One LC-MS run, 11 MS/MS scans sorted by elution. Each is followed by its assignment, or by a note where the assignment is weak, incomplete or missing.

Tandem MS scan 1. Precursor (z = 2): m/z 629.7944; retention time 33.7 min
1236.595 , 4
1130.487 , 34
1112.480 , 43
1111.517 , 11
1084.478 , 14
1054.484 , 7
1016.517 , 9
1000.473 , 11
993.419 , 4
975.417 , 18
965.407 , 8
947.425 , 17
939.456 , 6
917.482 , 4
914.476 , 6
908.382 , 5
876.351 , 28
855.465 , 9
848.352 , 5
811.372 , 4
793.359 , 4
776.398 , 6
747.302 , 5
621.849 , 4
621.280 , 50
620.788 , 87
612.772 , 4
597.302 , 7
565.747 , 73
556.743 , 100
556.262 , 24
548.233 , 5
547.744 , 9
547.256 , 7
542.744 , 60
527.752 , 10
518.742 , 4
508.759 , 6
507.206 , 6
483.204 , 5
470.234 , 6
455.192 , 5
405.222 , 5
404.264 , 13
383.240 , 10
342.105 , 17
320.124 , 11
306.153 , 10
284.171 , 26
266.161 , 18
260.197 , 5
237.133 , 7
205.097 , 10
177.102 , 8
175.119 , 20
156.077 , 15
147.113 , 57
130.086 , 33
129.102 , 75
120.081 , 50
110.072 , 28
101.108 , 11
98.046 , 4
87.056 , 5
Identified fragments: nothing assigned
Candidate peptides: none found

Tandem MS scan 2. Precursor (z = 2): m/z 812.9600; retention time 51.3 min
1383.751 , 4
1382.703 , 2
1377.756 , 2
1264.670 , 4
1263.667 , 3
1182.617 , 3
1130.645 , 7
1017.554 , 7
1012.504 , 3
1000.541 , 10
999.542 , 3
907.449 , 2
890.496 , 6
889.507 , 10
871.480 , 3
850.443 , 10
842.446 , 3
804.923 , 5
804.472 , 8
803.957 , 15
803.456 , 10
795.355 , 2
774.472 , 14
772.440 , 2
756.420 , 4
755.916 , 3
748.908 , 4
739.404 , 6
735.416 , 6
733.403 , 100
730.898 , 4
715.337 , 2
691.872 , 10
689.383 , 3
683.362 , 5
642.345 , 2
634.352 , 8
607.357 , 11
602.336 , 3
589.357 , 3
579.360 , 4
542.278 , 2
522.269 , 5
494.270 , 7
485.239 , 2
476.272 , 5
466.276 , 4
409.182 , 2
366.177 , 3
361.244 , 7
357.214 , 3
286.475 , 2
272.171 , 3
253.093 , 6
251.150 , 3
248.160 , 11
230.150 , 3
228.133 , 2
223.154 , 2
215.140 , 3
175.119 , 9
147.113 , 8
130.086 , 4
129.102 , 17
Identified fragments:
147.113 y1 +K
689.383 y6
889.507 y8 +SL
1017.554 y9 +Q
691.872 y12 2+ +EHV
755.916 y13 2+ +K
607.357 b5
735.416 b6 +Q
739.404 b13 2+
129.102 y1-H2O
130.086 y1-NH3
999.542 y9-H2O
1000.541 y9-NH3
730.898 b13-NH3 2+
579.360 a5
803.456 p-H2O 2+
366.177 int. EHV
494.270 int. KEHV
756.420 y13 2+ M+1
803.957 p-H2O 2+ M+1
Candidate peptides: {"LKEHVQSLETQIAK as its M+1 isotope": "highly likely"}
Calculated monoisotopic mass: 1622.8992 Da
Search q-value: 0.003

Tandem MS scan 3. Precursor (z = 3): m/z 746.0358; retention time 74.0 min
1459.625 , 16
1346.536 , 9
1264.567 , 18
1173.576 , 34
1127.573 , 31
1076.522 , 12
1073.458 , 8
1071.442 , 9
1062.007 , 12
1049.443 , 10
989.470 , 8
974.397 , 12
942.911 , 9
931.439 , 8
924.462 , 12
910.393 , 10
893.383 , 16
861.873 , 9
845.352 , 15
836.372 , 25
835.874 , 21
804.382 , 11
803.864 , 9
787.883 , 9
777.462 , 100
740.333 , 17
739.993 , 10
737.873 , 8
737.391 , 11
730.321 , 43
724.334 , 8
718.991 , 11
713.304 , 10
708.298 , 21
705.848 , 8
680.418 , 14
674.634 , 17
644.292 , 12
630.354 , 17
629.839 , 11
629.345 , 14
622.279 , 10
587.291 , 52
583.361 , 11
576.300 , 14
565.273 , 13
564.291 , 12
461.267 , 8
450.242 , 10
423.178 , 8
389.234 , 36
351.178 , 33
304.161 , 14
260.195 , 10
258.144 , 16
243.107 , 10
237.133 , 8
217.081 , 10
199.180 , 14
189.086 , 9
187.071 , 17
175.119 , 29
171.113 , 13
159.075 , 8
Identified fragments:
175.119 y1 +R
583.361 y5
680.418 y6 +P
777.462 y7 +P
389.234 y7 2+
787.883 y14 2+
924.462 y17 2+ +SSV
1062.007 y20 2+ +GSM
171.113 b2 +IG
258.144 b3 +S
622.279 b12 2+
1459.625 b14 +TD
730.321 b14 2+
Candidate peptides: {"IGSMSSVTSNKETDPPPPLTR + a sodium ion in place of a proton (+21.982 Da) (site open)": "highly likely"}

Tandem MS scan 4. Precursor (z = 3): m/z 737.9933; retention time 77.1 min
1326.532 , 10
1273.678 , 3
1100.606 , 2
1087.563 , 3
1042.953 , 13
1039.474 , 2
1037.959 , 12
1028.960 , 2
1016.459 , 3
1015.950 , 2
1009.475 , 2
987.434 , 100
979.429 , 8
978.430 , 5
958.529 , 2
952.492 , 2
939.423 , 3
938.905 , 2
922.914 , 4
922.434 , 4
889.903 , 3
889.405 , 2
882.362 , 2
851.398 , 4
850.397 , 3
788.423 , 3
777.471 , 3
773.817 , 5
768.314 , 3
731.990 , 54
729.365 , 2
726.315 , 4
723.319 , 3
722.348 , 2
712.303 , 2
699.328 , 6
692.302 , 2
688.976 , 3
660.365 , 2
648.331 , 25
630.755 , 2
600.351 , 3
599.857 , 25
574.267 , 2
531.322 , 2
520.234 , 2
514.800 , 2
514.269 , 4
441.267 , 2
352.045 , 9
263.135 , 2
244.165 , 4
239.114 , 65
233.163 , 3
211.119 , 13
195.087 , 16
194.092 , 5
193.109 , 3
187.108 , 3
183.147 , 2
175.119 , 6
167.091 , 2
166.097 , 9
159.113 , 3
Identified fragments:
520.234 y4
648.331 y5 +K
850.397 y7 +SD
979.429 y8 +E
768.314 y12 2+
882.362 y14 2+ +VE
938.905 y15 2+ +L
987.434 y16 2+ +P
1037.959 y17 2+ +T
692.302 y17 3+
239.114 b2 +HT
978.430 y16-H2O 2+
1028.960 y17-H2O 2+
773.817 b13-H2O 2+
211.119 a2
731.990 p-H2O 3+
Candidate peptides: {"HTPLVEFEEEESDKRESE + a sodium ion in place of a proton (+21.982 Da) (site open)": "highly likely"}

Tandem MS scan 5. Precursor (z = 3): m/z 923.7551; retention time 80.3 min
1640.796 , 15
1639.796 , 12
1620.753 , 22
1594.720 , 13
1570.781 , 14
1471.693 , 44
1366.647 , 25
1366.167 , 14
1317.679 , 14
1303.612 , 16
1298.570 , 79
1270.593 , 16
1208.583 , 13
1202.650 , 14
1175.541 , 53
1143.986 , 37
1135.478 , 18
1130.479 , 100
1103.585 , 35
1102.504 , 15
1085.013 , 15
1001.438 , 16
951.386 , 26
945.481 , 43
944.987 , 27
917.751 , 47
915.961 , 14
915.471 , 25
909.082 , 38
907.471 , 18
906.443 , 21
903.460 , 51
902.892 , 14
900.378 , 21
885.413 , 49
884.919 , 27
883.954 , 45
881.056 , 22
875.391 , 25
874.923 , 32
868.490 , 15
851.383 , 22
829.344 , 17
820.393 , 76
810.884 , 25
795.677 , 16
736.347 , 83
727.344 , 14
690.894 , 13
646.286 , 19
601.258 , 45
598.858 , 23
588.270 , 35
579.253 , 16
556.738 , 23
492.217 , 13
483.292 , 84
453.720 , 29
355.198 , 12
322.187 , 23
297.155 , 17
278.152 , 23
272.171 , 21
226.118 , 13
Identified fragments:
483.292 y5
868.490 y9
1175.541 y12 +PGD(+37.95)
588.270 y12 2+
1303.612 y14 +GA
1471.693 y16 +PA
736.347 y16 2+
1639.796 y18 +PA
820.393 y18 2+
884.919 y19 2+ +E
1085.013 y23 2+
885.413 y27 3+
601.258 b5
829.344 b7 +PM
900.378 b8 +A
1001.438 b9 +T
1130.479 b10 +E
1298.570 b12 +PA
1594.720 b16
951.386 b19 2+ +PGD(+37.95)
1143.986 b23 2+
727.344 y16-H2O 2+
492.217 b9-H2O 2+
556.738 b10-H2O 2+
1135.478 b23-NH3 2+
917.751 p-H2O 3+
226.118 int. QP
297.155 int. APAG
1640.796 y18 M+1
Candidate peptides: {"DRAEEPMATEPAPAGAPGDLGSQPPAAK with a calcium ion in place of two protons (+37.947 Da); the site is not settled": "about even"}

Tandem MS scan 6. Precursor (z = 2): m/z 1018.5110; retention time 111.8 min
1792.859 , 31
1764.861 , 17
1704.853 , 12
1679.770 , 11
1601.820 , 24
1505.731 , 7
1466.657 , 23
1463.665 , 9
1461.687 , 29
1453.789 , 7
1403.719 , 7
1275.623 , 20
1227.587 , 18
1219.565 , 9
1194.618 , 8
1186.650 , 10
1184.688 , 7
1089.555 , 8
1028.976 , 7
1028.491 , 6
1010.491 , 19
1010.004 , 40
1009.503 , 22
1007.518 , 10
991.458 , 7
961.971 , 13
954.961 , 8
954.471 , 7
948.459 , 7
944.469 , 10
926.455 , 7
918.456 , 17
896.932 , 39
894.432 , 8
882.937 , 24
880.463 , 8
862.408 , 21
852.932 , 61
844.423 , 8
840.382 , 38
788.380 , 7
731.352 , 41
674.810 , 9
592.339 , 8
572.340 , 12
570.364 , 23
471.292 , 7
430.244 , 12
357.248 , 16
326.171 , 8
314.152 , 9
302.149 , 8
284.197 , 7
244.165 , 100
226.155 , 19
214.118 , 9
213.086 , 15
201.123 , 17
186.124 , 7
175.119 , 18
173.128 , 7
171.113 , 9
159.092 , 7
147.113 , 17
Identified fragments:
147.113 y1 +K
244.165 y2 +P
357.248 y3 +L
471.292 y4 +N
570.364 y5 +V
1089.555 y10
1275.623 y12 +GE
1403.719 y13 +K
1704.853 y16 +PGF
852.932 y16 2+
918.456 y17 2+ +M
961.971 y18 2+ +S
201.123 b2 +IS
1466.657 b14
1679.770 b16 +VN
840.382 b16 2+
1792.859 b17 +L
896.932 b17 2+
226.155 y2-H2O
844.423 y16-NH3 2+
314.152 b3-H2O
173.128 a2
1764.861 a17
1009.503 p-H2O 2+
1010.004 p-NH3 2+
186.124 int. KG
214.118 int. VN
302.149 int. PGF
430.244 int. PGFK
Candidate peptides: {"ISMPGFKGEGPEVDVNLPK and a sodium ion in place of a proton (+21.982 Da), position not fixed by the fragments": "highly likely"}

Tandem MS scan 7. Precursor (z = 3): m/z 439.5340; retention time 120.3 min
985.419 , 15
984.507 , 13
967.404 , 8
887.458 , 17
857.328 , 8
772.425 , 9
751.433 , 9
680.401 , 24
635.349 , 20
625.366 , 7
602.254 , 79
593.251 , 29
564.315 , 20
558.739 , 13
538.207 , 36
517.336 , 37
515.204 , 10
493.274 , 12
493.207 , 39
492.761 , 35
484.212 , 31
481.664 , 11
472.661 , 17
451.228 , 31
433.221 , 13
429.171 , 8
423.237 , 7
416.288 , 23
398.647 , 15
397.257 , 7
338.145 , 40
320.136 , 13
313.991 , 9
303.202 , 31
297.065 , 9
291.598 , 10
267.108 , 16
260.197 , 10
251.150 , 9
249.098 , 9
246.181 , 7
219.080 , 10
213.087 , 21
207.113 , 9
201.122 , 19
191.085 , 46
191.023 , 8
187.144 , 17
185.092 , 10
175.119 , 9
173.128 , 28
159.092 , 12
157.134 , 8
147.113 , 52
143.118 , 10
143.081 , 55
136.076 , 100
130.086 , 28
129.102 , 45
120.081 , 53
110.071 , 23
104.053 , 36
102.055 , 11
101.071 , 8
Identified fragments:
147.113 y1 +K
260.197 y2 +L
558.739 y9 2+
602.254 y10 2+ +S
201.122 b2 +IS
129.102 y1-H2O
130.086 y1-NH3
484.212 y8-H2O 2+
593.251 y10-H2O 2+
173.128 a2
104.053 imm M
120.081 imm F
Candidate peptides: {"ISMPDVDFNLK and a calcium ion in place of two protons (+37.947 Da), position not fixed by the fragments": "highly likely"}

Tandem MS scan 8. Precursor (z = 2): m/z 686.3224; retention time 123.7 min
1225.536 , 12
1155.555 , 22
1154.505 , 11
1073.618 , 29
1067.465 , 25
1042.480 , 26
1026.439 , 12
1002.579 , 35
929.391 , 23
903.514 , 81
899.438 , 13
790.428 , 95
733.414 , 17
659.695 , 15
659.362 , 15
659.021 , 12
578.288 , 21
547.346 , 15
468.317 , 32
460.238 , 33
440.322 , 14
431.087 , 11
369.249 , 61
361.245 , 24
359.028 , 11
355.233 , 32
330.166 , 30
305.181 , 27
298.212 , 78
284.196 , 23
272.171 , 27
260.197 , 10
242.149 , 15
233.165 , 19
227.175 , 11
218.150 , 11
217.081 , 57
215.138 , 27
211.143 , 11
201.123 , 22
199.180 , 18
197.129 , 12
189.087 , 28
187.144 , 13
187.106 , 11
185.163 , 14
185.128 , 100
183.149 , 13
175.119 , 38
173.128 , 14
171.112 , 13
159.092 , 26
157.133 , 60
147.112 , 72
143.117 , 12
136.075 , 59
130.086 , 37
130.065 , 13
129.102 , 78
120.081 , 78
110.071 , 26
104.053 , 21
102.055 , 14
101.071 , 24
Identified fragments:
147.112 y1 +K
218.150 y2 +A
305.181 y3 +S
929.391 y8
1042.480 y9 +L
1155.555 y10 +L
578.288 y10 2+
217.081 b2 +SE
330.166 b3 +L
1067.465 b9
1154.505 b10 +S
1225.536 b11 +A
129.102 y1-H2O
130.086 y1-NH3
201.123 y2-NH3
189.087 a2
102.055 imm E
104.053 imm M
Candidate peptides: {"SELLNELMDSAK and a sodium ion in place of a proton (+21.982 Da), position not fixed by the fragments": "highly likely"}

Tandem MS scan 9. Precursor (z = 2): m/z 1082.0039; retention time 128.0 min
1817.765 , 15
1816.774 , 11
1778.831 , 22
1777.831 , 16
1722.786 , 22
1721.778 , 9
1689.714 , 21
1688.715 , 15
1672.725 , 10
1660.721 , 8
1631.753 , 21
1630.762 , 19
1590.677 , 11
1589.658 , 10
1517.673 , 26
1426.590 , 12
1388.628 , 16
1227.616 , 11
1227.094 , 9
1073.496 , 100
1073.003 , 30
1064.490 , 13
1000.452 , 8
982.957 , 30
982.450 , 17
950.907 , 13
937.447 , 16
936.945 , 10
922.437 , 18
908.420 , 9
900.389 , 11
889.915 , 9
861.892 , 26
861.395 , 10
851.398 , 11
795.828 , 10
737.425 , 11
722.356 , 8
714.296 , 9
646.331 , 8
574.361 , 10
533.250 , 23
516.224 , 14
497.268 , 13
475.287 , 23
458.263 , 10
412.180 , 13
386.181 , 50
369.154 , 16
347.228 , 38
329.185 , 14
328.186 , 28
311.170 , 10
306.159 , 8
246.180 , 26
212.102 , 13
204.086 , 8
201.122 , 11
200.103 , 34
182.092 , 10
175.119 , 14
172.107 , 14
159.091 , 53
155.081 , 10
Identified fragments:
246.180 y2 +VK
347.228 y3 +T
475.287 y4 +Q
574.361 y5 +V
737.425 y6 +Y
1388.628 y11
1517.673 y12 +E
1630.762 y13 +I
1777.831 y14 +F
982.450 y15 2+ +W
200.103 b2 +QA
386.181 b3 +W
533.250 b4 +F
646.331 b5 +I
1426.590 b11
1589.658 b12 +Y
1688.715 b13 +V
1816.774 b14 +Q
458.263 y4-NH3
182.092 b2-H2O
369.154 b3-NH3
516.224 b4-NH3
1000.452 b8-H2O
172.107 a2
1660.721 a13
1073.003 p-H2O 2+
1073.496 p-NH3 2+
201.122 int. TV
159.091 imm W
982.957 y15 2+ M+1
1631.753 y13 M+1
1689.714 b13 M+1
1778.831 y14 M+1
1817.765 b14 M+1
Candidate peptides: {"QAWFIENEEQEYVQTVK with a sodium ion in place of a proton (+21.982 Da); the site is not settled": "highly likely"}

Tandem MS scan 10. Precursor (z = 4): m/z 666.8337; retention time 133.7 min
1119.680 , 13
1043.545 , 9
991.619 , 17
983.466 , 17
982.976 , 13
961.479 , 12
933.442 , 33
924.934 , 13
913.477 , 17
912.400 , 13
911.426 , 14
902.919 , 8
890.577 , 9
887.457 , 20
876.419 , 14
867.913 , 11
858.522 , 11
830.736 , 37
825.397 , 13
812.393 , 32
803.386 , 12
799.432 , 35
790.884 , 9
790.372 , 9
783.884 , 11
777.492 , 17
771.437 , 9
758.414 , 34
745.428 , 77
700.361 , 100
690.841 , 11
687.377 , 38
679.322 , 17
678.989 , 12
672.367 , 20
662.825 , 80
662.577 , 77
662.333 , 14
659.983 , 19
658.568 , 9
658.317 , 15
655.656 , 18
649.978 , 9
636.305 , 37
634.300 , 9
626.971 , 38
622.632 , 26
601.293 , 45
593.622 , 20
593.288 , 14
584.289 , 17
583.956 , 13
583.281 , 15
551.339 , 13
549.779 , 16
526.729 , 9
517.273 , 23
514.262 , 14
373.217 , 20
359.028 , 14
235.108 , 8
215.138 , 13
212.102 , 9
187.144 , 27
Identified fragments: nothing assigned
Candidate peptides: not identified

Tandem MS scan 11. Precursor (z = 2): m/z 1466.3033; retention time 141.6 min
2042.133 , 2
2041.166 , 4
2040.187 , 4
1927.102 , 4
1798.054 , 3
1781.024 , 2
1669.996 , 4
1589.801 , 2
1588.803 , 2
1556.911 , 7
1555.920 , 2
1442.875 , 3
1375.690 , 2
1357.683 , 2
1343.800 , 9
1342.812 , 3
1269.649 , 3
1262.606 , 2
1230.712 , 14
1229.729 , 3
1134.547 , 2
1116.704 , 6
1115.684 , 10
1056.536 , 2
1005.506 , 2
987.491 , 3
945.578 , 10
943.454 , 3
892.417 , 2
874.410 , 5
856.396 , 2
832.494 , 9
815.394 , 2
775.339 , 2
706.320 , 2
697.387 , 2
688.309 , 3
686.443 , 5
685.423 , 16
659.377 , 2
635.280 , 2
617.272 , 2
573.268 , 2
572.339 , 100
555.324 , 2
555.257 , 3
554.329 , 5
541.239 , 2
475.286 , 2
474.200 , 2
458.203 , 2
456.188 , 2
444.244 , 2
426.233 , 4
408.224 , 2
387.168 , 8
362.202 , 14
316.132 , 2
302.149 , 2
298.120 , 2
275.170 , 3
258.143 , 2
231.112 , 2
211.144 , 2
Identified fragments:
275.170 y2 +QK
362.202 y3 +S
475.286 y4 +L
572.339 y5 +P
685.423 y6 +I
832.494 y7 +F
945.578 y8 +L
1115.684 y10 +GI
1230.712 y11 +N(+0.98)
1343.800 y12 +I
1442.875 y13 +V
1556.911 y14 +N
1669.996 y15 +L
1798.054 y16 +Q
1927.102 y17 +E
2040.187 y18 +L
635.280 b6
706.320 b7 +A
892.417 b9 +SV
1005.506 b10 +L
1134.547 b11 +E
1262.606 b12 +Q
1375.690 b13 +L
1588.803 b15 +NV
258.143 y2-NH3
554.329 y5-H2O
555.324 y5-NH3
1781.024 y16-NH3
231.112 b2-H2O
302.149 b3-H2O
617.272 b6-H2O
688.309 b7-H2O
775.339 b8-H2O
874.410 b9-H2O
987.491 b10-H2O
1357.683 b13-H2O
211.144 int. IP
298.120 int. PSM-H2O
316.132 int. PSM
387.168 int. APSM
426.233 int. PLSQ
474.200 int. PSMAS
573.268 int. PSMASV
1589.801 b15 M+1
Candidate peptides: {"FTAPSMASVLEQLNVIN(+0.98)GILFIPLSQK": "almost certain"}
Calculated monoisotopic mass: 2930.5827 Da
Precursor error: +3.2 ppm
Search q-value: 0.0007

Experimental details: Species listed for the study: Homo sapiens and Mus musculus. Peptides were produced with trypsin as the protease. The mass spectrometer was Q Exactive.